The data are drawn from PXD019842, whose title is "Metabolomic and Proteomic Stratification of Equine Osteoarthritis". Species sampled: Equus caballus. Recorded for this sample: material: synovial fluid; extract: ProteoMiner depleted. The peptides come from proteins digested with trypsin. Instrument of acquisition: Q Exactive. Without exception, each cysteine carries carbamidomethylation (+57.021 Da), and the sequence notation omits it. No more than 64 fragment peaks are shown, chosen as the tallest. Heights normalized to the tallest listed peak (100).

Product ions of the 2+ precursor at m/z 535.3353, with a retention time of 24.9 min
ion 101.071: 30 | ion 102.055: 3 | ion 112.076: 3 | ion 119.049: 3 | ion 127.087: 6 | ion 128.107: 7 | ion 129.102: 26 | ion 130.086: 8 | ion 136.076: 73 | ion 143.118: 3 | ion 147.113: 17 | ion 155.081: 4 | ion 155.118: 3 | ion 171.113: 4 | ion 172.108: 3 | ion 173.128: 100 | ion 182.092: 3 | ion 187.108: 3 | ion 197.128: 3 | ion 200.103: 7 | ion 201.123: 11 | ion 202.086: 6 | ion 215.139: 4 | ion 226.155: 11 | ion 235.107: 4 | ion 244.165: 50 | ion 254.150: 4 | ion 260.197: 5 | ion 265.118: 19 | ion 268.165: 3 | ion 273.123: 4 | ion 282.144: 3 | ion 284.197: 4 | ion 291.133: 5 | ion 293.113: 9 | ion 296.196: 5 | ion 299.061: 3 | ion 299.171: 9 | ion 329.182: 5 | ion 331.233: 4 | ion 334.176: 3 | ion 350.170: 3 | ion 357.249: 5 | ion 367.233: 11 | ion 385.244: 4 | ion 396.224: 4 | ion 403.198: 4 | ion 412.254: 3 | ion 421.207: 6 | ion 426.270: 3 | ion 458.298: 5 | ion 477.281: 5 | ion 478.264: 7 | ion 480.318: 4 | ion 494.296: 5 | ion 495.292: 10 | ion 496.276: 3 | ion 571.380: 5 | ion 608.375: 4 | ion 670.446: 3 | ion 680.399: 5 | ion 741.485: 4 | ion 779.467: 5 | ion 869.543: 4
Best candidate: TVQAVLTIPK
Confidence in the match: firm, 99%
Modifications: none | Bond coverage: 8 of 9 | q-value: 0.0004 | Neutral mass: 1068.656 Da
Annotation: {"147.11": "y1 +K", "244.17": "y2 +P", "357.25": "y3 +I", "458.30": "y4 +T", "571.38": "y5 +L", "670.45": "y6 +V", "741.49": "y7 +A", "869.54": "y8 +Q", "201.12": "b2 +TV", "329.18": "b3 +Q", "129.10": "y1-18", "130.09": "y1-17", "226.16": "y2-18", "426.27": "y8-18^2", "173.13": "a2", "284.20": "AVL internal", "299.17": "VQA internal", "385.24": "AVLT internal", "412.25": "QAVL internal", "101.07": "Imm-Q"}
Apparently also in the isolation window: YEVSVYALK, charge 2, m/z 536.29; its peaks: y2 260.20, b2 293.11, y3 331.23, y4 494.30, y6 680.40, y7 779.47